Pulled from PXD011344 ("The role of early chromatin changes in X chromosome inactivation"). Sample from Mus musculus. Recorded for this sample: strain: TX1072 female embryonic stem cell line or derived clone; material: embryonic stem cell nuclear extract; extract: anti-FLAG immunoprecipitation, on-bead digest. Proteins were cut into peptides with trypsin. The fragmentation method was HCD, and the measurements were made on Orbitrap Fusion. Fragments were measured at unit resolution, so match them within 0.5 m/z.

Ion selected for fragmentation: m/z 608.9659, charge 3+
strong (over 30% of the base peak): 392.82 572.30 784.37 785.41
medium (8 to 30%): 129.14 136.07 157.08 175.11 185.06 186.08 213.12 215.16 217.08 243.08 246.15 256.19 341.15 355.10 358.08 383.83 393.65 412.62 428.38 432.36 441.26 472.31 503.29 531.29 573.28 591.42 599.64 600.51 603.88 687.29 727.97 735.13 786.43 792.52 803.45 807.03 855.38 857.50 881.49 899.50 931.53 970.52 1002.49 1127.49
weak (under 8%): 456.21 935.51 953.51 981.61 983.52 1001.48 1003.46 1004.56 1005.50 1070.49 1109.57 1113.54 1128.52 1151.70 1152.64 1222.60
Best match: LAALSGGQGSGAAPDGPNER [99%]
Formula: C74H121N25O29
Monoisotopic mass: 1823.8762 Da
Share of listed intensity explained: 45%
Bond coverage: 12 of 19
Protein match: Taperin (Tprn, A2AI08)
Species: Mus musculus
Precursor neutral mass: 1823.876 Da
Order not shown by the fragments: L1-A2, L4-S5, G6-Q8, G16-E19
Fragment annotation: 157.08 (y1-H2O+ or a2+), 175.11 (y1+), 185.06 (b2+), 256.19 (b3+), 392.82 (y7++), 428.38 (y8++ or a5+), 441.26 (b11-H2O++), 456.21 (b5+), 572.30 (y5+), 687.29 (y6+), 784.37 (y7+), 855.38 (y8+), 881.49 (b11-H2O+), 899.50 (b11+), 953.51 (b12-NH3+), 970.52 (b12+), 983.52 (y10+), 1070.49 (y11+), 1127.49 (y12+), 1128.52 (y12+ isotope)